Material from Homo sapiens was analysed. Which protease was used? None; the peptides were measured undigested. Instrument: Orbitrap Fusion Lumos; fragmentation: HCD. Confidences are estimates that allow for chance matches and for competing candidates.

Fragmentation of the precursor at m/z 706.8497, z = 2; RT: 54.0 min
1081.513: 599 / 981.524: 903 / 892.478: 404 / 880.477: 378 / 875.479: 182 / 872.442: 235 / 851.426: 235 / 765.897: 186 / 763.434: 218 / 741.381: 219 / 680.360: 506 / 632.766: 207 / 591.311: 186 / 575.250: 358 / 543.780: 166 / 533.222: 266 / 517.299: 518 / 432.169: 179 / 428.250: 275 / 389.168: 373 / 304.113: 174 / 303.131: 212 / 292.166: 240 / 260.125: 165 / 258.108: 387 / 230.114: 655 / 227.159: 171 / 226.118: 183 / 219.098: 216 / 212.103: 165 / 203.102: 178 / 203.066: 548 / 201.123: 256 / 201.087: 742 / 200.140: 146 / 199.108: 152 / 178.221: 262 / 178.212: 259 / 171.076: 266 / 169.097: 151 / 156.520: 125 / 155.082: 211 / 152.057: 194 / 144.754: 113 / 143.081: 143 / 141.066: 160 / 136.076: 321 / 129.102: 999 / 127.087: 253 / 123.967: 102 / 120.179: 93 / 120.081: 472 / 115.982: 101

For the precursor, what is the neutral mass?
(m/z − 1.00728) × 2 = 1411.685 Da.

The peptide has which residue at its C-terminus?
A, that is, alanine.

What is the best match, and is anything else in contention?
  SDTQTSLYKGLEA | 99%

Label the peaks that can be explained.
136.076 → imm. Y
201.087 → y2-H2O+
203.066 → b2+
219.098 → y2+
304.113 → b3+
428.250 → int KGLE
432.169 → b4+
517.299 → y5+
533.222 → b5+
680.360 → y6+
880.477 → y8+
981.524 → y9+
1081.513 → b10+